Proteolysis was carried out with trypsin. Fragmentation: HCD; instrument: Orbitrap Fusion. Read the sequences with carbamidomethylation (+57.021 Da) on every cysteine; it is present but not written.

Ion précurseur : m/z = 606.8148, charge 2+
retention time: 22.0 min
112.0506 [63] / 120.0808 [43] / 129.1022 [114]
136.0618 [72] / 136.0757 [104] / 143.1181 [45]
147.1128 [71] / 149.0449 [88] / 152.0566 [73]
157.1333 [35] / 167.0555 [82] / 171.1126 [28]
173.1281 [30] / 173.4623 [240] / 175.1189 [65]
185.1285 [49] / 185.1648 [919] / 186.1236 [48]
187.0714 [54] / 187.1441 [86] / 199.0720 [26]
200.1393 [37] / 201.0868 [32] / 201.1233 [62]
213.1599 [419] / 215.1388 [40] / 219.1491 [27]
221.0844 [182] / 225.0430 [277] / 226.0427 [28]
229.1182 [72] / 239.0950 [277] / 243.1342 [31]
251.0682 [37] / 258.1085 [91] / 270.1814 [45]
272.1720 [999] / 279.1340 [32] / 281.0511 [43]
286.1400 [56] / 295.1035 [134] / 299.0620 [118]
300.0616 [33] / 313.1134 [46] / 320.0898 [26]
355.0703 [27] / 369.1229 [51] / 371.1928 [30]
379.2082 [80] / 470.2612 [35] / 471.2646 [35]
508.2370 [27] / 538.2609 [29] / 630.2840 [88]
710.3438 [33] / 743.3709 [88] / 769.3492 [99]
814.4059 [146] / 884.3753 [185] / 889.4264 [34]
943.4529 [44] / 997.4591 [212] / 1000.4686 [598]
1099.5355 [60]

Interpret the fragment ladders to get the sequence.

The precursor ion (m/z 606.8148, charge 2+) has a neutral mass of 1211.615 Da.

Take water plus a proton (19.018) as the start and read the y series from the C-terminus:
y1 175.1189: +156.1011 = R
y2 272.1720: +97.0531 = P
y? 630.2840: +358.1120 = an unresolved gap
y? 743.3709: +113.0869 = L/I
y? 814.4059: +71.0350 = A
y? 943.4529: +129.0470 = E
y? 1000.4686: +57.0157 = G
y? 1099.5355: +99.0669 = V
Whole peptide (MH+) minus the last y ion: 113.09 = L/I

The b ladder begins at 1.007 (a proton) and is read from the N-terminus:
b2 213.1599: +212.1526 = possibly L/I + V (order not shown)
b3 270.1814: +57.0215 = G
b5 470.2612: +200.0798 = possibly A + E (order not shown)

What the steps support is LVGEAL<358.1120>PR; they leave the rest open. Leu and Ile weigh the same, so both are written L.

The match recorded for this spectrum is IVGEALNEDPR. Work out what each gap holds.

The gap of 358.1120 is NED, calculated 358.112.
The peptide's calculated mass is 1211.615 Da.

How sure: 0.99
Marked peaks: 157.1333 int AL-CO, 175.1189 y1, 185.1285 int AL, 185.1648 a2, 187.0714 int GE, 201.0868 int EA, 213.1599 b2, 258.1085 int GEA, 270.1814 b3, 272.1720 y2, 286.1400 int VGE, 371.1928 int GEAL, 470.2612 b5, 630.2840 y5, 743.3709 y6, 814.4059 y7, 943.4529 y8, 1000.4686 y9, 1099.5355 y10